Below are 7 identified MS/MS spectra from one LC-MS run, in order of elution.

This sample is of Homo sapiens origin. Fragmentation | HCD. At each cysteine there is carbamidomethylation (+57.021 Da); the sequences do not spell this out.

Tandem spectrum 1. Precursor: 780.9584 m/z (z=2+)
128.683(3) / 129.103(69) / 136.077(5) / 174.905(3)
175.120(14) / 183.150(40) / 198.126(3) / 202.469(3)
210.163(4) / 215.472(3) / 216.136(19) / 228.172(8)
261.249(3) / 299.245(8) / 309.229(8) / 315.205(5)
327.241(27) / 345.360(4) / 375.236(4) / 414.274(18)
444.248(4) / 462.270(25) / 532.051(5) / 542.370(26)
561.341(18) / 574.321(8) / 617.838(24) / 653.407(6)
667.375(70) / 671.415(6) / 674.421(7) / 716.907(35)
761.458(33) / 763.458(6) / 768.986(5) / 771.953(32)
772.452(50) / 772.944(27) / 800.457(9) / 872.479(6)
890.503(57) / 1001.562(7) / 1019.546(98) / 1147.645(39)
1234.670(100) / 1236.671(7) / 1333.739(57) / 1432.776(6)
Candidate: KVVSKEESIVSSLR - 99%
Elemental formula: C67H121N19O23 | Precursor error: +8.9 ppm | From protein: ADP-ribosylation factor GTPase-activating protein 3 (ARFGAP3, Q9NP61) | Residues whose order the peaks leave open: S12-L13
Fragment annotation: 175.120 (y1); 375.236 (y3); 462.270 (y4); 561.341 (y5); 674.421 (y6); 761.458 (y7); 890.503 (y8); 1019.546 (y9); 1147.645 (y10); 574.321 (y10 2+); 1234.670 (y11); 617.838 (y11 2+); 1333.739 (y12); 667.375 (y12 2+); 716.907 (y13 2+); 228.172 (b2); 327.241 (b3); 414.274 (b4); 542.370 (b5); 671.415 (b6); 800.457 (b7); 444.248 (b8 2+); 872.479 (y8-H2O); 210.163 (b2-H2O); 309.229 (b3-H2O); 653.407 (b6-H2O); 299.245 (a3); 771.953 (p-H2O 2+); 772.452 (p-NH3 2+); 198.126 (int. SK-H2O); 216.136 (int. SK); 315.205 (int. VSK)

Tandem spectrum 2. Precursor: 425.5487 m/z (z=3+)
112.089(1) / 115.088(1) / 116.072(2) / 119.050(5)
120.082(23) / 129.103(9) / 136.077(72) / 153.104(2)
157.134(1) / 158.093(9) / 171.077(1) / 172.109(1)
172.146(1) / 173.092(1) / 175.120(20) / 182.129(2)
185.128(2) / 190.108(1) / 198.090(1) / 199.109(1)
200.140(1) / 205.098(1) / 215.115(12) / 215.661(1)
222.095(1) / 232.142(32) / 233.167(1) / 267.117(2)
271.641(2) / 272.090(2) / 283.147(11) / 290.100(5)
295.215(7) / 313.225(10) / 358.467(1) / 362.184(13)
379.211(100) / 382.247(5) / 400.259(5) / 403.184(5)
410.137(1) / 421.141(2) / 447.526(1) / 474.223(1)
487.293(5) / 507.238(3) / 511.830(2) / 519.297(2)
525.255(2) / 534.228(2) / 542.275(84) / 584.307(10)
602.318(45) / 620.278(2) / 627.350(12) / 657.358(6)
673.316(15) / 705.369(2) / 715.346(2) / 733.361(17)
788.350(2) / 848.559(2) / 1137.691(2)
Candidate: KAISSDMYFGR - 99%
Elemental formula: C56H87N15O17S | Precursor error: +9.2 ppm | From protein: ADP-ribosylation factor GTPase-activating protein 3 (ARFGAP3, Q9NP61) | Residues whose order the peaks leave open: K1-A2
Fragment annotation: 175.120 (y1); 232.142 (y2); 379.211 (y3); 190.108 (y3 2+); 542.275 (y4); 271.641 (y4 2+); 673.316 (y5); 788.350 (y6); 200.140 (b2); 313.225 (b3); 400.259 (b4); 487.293 (b5); 602.318 (b6); 733.361 (b7); 158.093 (y1-NH3); 215.115 (y2-NH3); 362.184 (y3-NH3); 182.129 (b2-H2O); 295.215 (b3-H2O); 382.247 (b4-H2O); 584.307 (b6-H2O); 715.346 (b7-H2O); 172.146 (a2); 705.369 (a7); 157.134 (int. AI-CO); 185.128 (int. AI); 205.098 (int. FG); 272.090 (int. SSD-H2O); 290.100 (int. SSD); 403.184 (int. ISSD); 410.137 (int. DMY); 421.141 (int. SSDM); 112.089 (imm R-NH3); 120.082 (imm F); 136.077 (imm Y)

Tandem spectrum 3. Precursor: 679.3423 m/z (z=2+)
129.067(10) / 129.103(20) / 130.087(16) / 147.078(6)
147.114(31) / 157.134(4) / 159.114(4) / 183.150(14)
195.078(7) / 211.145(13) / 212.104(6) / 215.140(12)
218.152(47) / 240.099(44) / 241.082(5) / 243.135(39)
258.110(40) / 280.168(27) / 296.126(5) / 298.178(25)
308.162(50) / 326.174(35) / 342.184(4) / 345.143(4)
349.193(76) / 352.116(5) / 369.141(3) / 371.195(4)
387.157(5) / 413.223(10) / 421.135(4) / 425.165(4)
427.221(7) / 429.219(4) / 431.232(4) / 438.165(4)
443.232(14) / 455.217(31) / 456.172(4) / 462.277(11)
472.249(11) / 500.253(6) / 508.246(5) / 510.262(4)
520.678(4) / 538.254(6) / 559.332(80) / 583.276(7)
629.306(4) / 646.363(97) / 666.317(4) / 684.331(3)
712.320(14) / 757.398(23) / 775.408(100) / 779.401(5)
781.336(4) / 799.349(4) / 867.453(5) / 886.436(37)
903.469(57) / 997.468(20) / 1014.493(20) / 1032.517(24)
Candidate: [-17.0265]-QTIEQESPIMAK - 99%
Elemental formula: C58H96N14O21S | Precursor error: +7.8 ppm | From protein: ADP-ribosylation factor GTPase-activating protein 3 (ARFGAP3, Q9NP61) | Residues whose order the peaks leave open: Q1-I3
Fragment annotation: 147.114 (y1); 218.152 (y2); 349.193 (y3); 462.277 (y4); 559.332 (y5); 646.363 (y6); 775.408 (y7); 903.469 (y8); 1032.517 (y9); 326.174 (b3); 455.217 (b4); 583.276 (b5); 712.320 (b6); 799.349 (b7); 129.103 (y1-H2O); 130.087 (y1-NH3); 757.398 (y7-H2O); 886.436 (y8-NH3); 443.232 (y8-H2O 2+); 1014.493 (y9-H2O); 508.246 (y9-NH3 2+); 195.078 (b2-H2O); 308.162 (b3-H2O); 781.336 (b7-H2O); 298.178 (a3); 427.221 (a4); 183.150 (int. PI-CO); 211.145 (int. PI); 215.140 (int. TI); 240.099 (int. EQ-H2O); 243.135 (int. IE); 258.110 (int. EQ); 345.143 (int. QES); 369.141 (int. EQE-H2O); 371.195 (int. IEQ); 387.157 (int. EQE); 413.223 (int. PIMA); 429.219 (int. SPIM)

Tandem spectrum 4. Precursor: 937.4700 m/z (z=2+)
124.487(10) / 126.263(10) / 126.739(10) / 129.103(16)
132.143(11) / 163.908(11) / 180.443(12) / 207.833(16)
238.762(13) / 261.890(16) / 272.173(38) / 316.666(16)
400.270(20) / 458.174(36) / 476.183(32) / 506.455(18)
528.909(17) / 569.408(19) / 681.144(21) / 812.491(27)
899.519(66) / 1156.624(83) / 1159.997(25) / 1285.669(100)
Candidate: DMQTIEQESPIMAKPR - 90%
Elemental formula: C78H132N22O27S2 | Precursor error: +9.6 ppm | From protein: ADP-ribosylation factor GTPase-activating protein 3 (ARFGAP3, Q9NP61) | Residues whose order the peaks leave open: D1-T4, Q7-E8, P10-A13, P15-R16
Fragment annotation: 272.173 (y2); 400.270 (y3); 812.491 (y7); 899.519 (y8); 1156.624 (y10); 1285.669 (y11); 476.183 (b4); 458.174 (b4-H2O)

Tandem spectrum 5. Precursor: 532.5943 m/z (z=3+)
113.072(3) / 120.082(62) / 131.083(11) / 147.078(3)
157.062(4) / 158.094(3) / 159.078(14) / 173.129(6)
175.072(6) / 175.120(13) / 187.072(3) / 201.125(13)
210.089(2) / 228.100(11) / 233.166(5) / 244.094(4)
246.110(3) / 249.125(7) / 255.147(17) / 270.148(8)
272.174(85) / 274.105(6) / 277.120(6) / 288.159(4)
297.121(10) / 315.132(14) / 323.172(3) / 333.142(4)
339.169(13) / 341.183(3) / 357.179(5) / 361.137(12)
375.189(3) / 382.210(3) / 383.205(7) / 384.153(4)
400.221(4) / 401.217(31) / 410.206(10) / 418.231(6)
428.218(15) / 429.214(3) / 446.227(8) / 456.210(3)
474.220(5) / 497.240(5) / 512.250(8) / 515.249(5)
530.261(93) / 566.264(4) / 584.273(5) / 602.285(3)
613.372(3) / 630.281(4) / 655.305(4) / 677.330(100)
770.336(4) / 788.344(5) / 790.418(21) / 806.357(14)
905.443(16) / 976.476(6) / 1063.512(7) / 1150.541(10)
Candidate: ASSSISSADLFEEPR - 99%
Elemental formula: C67H106N18O27 | Precursor error: +8.5 ppm | From protein: ADP-ribosylation factor GTPase-activating protein 3 (ARFGAP3, Q9NP61) | Residues whose order the peaks leave open: A1-S2
Fragment annotation: 175.120 (y1); 272.174 (y2); 401.217 (y3); 530.261 (y4); 677.330 (y5); 339.169 (y5 2+); 790.418 (y6); 905.443 (y7); 976.476 (y8); 1063.512 (y9); 1150.541 (y10); 159.078 (b2); 246.110 (b3); 333.142 (b4); 446.227 (b5); 806.357 (b9); 158.094 (y1-NH3); 255.147 (y2-NH3); 383.205 (y3-H2O); 512.250 (y4-H2O); 228.100 (b3-H2O); 315.132 (b4-H2O); 428.218 (b5-H2O); 515.249 (b6-H2O); 602.285 (b7-H2O); 788.344 (b9-H2O); 131.083 (a2); 418.231 (a5); 147.078 (int. SS-CO); 157.062 (int. SS-H2O); 173.129 (int. SI-CO); 175.072 (int. SS); 187.072 (int. AD); 201.125 (int. SI); 249.125 (int. FE-CO); 270.148 (int. SSI-H2O); 274.105 (int. SAD); 277.120 (int. FE); 288.159 (int. SSI); 361.137 (int. SSAD); 375.189 (int. SSSI); 120.082 (imm F)

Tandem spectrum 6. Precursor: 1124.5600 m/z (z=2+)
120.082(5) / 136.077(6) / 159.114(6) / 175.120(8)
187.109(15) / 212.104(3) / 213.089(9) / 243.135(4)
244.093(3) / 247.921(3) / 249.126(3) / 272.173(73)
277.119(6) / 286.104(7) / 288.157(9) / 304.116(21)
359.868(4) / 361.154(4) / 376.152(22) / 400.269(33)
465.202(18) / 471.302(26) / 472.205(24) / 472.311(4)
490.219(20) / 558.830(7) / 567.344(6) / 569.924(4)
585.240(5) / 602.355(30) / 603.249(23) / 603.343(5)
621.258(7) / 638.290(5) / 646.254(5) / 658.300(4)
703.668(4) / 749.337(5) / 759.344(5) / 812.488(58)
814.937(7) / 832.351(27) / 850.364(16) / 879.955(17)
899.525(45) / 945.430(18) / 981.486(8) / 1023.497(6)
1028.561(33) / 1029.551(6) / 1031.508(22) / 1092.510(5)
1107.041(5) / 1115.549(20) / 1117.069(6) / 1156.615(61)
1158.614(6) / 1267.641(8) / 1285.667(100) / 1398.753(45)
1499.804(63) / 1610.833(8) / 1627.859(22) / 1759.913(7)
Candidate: SVTSDMQTIEQESPIMAKPR - 99%
Elemental formula: C93H158N26O34S2 | Precursor error: +8.0 ppm | From protein: ADP-ribosylation factor GTPase-activating protein 3 (ARFGAP3, Q9NP61) | Residues whose order the peaks leave open: S1-V2, S4-D5, P14-I15
Fragment annotation: 175.120 (y1); 272.173 (y2); 400.269 (y3); 471.302 (y4); 602.355 (y5); 812.488 (y7); 899.525 (y8); 1028.561 (y9); 1156.615 (y10); 1285.667 (y11); 1398.753 (y12); 1499.804 (y13); 1627.859 (y14); 879.955 (y15 2+); 1031.508 (y18 2+); 187.109 (b2); 288.157 (b3); 490.219 (b5); 621.258 (b6); 850.364 (b8); 1267.641 (y11-H2O); 1610.833 (y14-NH3); 472.205 (b5-H2O); 603.249 (b6-H2O); 832.351 (b8-H2O); 159.114 (a2); 1115.549 (p-H2O 2+); 243.135 (int. IE); 286.104 (int. TSD-H2O); 304.116 (int. TSD); 361.154 (int. MQT)

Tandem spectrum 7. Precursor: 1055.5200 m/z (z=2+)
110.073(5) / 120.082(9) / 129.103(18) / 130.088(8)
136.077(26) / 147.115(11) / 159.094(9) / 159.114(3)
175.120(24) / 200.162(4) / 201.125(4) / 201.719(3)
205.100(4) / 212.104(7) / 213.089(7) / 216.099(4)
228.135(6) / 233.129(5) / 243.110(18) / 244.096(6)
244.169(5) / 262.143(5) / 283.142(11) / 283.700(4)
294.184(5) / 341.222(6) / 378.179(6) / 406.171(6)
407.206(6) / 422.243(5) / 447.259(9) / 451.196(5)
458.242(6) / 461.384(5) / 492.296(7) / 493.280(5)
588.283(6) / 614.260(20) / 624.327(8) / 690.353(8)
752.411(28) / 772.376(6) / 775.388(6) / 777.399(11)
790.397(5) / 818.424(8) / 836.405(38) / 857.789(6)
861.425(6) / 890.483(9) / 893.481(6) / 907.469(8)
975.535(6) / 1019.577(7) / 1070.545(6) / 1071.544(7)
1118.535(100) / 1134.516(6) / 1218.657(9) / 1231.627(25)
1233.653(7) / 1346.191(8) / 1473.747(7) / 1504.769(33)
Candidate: AGNYSLSSVLPNAPDMAQFK - 90%
Elemental formula: C93H144N24O30S | Precursor error: +2.5 ppm | From protein: ADP-ribosylation factor GTPase-activating protein 3 (ARFGAP3, Q9NP61) | Residues whose order the peaks leave open: A1-N3, S5-L6, S7-V9, P11-A13, P14-D15
Fragment annotation: 147.115 (y1); 294.184 (y2); 422.243 (y3); 493.280 (y4); 624.327 (y5); 836.405 (y7); 1118.535 (y10); 1231.627 (y11); 1504.769 (y14); 243.110 (b3); 406.171 (b4); 129.103 (y1-H2O); 130.088 (y1-NH3); 588.283 (b6-H2O); 861.425 (b9-H2O); 1071.544 (b11-H2O); 378.179 (a4); 201.125 (int. SL); 212.104 (int. PN); 213.089 (int. PD); 283.142 (int. PNA); 120.082 (imm F); 136.077 (imm Y)